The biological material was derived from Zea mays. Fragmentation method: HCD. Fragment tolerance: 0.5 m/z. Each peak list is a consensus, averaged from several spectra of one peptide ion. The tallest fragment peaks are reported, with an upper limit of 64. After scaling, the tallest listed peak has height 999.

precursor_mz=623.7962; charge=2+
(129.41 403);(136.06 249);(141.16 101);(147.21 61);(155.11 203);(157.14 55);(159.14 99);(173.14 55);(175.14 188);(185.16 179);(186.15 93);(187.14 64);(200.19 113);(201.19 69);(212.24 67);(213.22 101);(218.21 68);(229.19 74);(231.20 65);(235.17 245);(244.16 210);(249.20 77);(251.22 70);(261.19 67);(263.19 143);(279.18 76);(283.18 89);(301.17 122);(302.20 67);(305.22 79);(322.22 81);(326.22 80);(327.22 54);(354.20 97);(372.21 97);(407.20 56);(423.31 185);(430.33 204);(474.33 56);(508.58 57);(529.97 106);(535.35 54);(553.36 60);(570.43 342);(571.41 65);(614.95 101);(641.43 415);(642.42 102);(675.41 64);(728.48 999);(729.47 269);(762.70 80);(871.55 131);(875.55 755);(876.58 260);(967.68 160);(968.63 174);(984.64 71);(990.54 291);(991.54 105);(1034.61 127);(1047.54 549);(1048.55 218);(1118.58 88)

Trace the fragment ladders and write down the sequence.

The precursor at m/z 623.7962 with charge 2+ has a neutral mass of 1245.578 Da.

We read the y series from the C-terminus, starting from water plus a proton (19.018):
y1 175.14: +156.12 = R
y2 322.22: +147.08 = F
y3 423.31: +101.09 = T
y4 570.43: +147.12 = F
y5 641.43: +71.00 = A
y6 728.48: +87.05 = S
y7 875.55: +147.07 = F
y8 990.54: +114.99 = D
y9 1047.54: +57.00 = G
y10 1118.58: +71.04 = A
From the last y ion up to MH+: 128.01 = possibly K/Q, or A + G (order not shown)

b-ion series, N-terminus onward, starting at 1.007 (a proton):
b ion 200.19: +199.18 = possibly A + K/Q (order not shown)
b ion 372.21: +172.02 = possibly A + T, or D + G (order not shown)

Combined: [128.01]AGDFSAFTFR. These steps give only the mass of each gap.

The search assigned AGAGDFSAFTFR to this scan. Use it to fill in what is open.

128.01: AG, 128.059 by calculation
The whole peptide comes to 1245.578 Da, against 1245.578 measured.

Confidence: very strong, 99%
Assigned peaks:
157.14,y1-H2O
175.14,y1
200.19,b3
229.19,a4
305.22,y2-NH3
322.22,y2
354.20,b5-H2O
372.21,b5
423.31,y3
553.36,y4-NH3
570.43,y4
571.41,y4 isotope
614.95,prec-H2O 2+
641.43,y5
642.42,y5 isotope
728.48,y6
729.47,y6 isotope
875.55,y7
876.58,y7 isotope
990.54,y8
991.54,y8 isotope
1047.54,y9
1048.55,y9 isotope
1118.58,y10